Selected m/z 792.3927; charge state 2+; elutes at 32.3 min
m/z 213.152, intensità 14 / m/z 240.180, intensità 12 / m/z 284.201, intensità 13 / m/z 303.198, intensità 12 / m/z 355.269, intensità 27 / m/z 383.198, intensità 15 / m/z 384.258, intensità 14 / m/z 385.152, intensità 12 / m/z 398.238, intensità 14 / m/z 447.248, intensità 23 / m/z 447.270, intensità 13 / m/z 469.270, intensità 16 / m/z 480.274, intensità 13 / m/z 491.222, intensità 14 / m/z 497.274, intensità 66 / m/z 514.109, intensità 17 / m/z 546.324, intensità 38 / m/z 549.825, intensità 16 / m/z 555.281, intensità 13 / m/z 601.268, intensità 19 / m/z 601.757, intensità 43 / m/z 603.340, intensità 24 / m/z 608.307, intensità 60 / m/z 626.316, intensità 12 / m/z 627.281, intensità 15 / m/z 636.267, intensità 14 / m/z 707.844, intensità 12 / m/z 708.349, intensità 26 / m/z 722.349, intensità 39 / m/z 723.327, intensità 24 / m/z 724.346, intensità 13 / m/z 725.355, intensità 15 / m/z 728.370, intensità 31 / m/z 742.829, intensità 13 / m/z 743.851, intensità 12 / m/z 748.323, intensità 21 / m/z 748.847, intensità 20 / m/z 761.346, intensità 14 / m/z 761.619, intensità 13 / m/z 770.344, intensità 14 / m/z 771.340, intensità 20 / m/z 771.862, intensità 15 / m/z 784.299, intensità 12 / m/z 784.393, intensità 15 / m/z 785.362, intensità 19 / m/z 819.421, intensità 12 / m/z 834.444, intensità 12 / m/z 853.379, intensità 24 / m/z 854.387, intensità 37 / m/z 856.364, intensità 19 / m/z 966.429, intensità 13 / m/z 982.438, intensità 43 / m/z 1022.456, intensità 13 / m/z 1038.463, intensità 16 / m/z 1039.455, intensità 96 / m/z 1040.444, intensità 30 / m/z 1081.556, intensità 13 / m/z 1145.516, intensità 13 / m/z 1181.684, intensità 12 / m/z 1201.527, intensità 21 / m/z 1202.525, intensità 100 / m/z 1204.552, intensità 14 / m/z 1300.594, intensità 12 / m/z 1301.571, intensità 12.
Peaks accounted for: 497.274 y5, 608.307 y6 +E(-h2o), 722.349 y7 +N, 853.379 y8 +M, 491.222 y9 2+ +Q, 1038.463 y10 +G, 1201.527 y11 +Y, 601.268 y11 2+, 1300.594 y12 +V, 546.324 b5, 603.340 b6 +G, 383.198 y4-NH3
Assignment: VALVYGQMNE(-h2o)PPGAR (85%)
Chemical formula: C70H110N20O20S | Theoretical neutral mass: 1582.7926 Da | Precursor mass error: -13.7 ppm | Intensity explained: 25% | Backbone bonds with an ion: 8 of 14

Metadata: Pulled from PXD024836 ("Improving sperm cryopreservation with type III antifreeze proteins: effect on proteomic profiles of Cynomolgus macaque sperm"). Recorded for this sample: organism: Macaca fascicularis; material: sperm. Peptides were produced with trypsin as the protease. MS/MS acquired on timsTOF Pro.